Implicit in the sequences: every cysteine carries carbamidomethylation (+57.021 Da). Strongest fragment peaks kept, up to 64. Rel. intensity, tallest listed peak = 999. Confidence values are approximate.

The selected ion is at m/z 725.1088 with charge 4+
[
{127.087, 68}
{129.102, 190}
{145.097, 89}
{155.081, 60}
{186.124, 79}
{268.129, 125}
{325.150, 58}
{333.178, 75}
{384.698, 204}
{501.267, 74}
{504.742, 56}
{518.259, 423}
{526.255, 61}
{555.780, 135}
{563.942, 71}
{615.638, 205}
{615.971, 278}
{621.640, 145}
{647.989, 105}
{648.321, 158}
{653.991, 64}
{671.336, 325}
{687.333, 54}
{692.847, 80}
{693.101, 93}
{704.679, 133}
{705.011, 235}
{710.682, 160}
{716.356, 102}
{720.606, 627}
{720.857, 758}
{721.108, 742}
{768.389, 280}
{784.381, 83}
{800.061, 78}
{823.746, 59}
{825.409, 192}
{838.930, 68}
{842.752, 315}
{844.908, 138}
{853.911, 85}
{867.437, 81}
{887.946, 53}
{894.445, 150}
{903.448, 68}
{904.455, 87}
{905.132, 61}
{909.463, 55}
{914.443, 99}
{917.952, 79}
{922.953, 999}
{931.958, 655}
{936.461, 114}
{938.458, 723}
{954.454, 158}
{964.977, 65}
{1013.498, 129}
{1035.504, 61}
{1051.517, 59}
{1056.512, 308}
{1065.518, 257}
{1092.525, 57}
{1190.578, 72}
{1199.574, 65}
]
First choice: EGGKGPRGETGPAGRP[Oxidation]GEVGPP[Oxidation]GPP[Oxidation]GPAGEK, 0.65; else anything else, 0.35
Neutral mass: 2896.406 Da
Peak labels:
internal-GP-CO: 127.087
y(1)-H2O: 129.102
internal-GP: 155.081
internal-GK: 186.124
internal-GPP[Oxidation]: 268.129
internal-GPP[Oxidation]G: 325.150
y(3): 333.178
y(8)²⁺: 384.698
y(5): 501.267
b(11)-H2O²⁺: 504.742
y(11)²⁺: 518.259
b(20)³⁺: 621.640
b(21)³⁺: 653.991
y(7): 671.336
y(30)⁴⁺: 692.847
y(30)⁴⁺ M+1: 693.101
b(23)³⁺: 710.682
p-H2O⁴⁺: 720.606
p-NH3⁴⁺: 720.857
p-NH3⁴⁺ M+1: 721.108
y(8): 768.389
y(26)³⁺: 823.746
y(9): 825.409
y(27)³⁺: 842.752
b(18)-H2O²⁺: 844.908
b(18)²⁺: 853.911
y(19)²⁺: 887.946
b(19)-H2O²⁺: 894.445
b(19)²⁺: 903.448
y(29)³⁺: 904.455
b(20)-H2O²⁺: 922.953
b(20)²⁺: 931.958
y(20)²⁺: 936.461
y(10): 938.458
y(21)²⁺: 964.977
y(11): 1035.504
b(23)-H2O²⁺: 1056.512
b(23)²⁺: 1065.518
y(12): 1092.525
b(26)-NH3²⁺: 1190.578

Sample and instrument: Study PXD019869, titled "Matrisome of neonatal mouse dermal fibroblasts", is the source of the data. organism=Mus musculus. The enzyme used for digestion was trypsin. Measurements were performed with LTQ Orbitrap Velos as the instrument.